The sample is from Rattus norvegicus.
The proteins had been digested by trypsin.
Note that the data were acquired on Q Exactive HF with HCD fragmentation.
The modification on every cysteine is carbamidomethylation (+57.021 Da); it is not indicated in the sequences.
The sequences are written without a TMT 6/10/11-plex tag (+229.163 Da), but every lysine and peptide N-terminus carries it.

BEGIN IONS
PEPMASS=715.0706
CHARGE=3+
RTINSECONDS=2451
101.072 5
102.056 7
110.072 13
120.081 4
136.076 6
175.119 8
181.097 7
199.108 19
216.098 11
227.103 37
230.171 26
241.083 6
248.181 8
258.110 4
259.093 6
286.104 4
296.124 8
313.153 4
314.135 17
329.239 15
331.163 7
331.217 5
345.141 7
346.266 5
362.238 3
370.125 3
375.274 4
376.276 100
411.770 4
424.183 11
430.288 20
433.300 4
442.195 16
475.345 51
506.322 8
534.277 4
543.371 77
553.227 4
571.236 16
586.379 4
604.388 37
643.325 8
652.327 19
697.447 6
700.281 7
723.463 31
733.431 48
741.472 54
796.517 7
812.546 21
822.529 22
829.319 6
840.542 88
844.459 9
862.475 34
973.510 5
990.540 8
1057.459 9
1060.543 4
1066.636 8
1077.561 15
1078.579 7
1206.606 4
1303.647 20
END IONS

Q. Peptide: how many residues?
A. 15 residues.

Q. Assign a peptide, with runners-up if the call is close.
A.
1. TVLPTVPESQEEEVK [99%]

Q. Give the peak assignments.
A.
  376.28 y1
  840.54 b6
  543.37 b3
  741.47 b5
  475.35 y2
  733.43 y4
  227.10 internal-PE
  604.39 y3
  862.48 y5
  723.46 b5-H2O
  230.17 cleaved tag
  822.53 b6-H2O
  812.55 a6
  430.29 b2
  652.33 y9^2
  199.11 internal-PT
  314.14 internal-PES
  442.20 internal-PESQ
  571.24 internal-PESQE
  1077.56 y7
  216.10 internal-SQ
  844.46 y5-H2O
  990.54 y6
  1066.64 b8
  296.12 internal-PES-H2O
  643.33 y9-H2O^2
  181.10 internal-PT-H2O
  700.28 internal-PESQEE
  345.14 internal-ESQ
  102.06 Imm-E
  259.09 internal-EE
  241.08 internal-EE-H2O
  973.51 y6-NH3
  331.22 b1
  101.07 Imm-Q
  586.38 y3-H2O
  258.11 internal-QE
  1060.54 y7-NH3
  1206.61 y8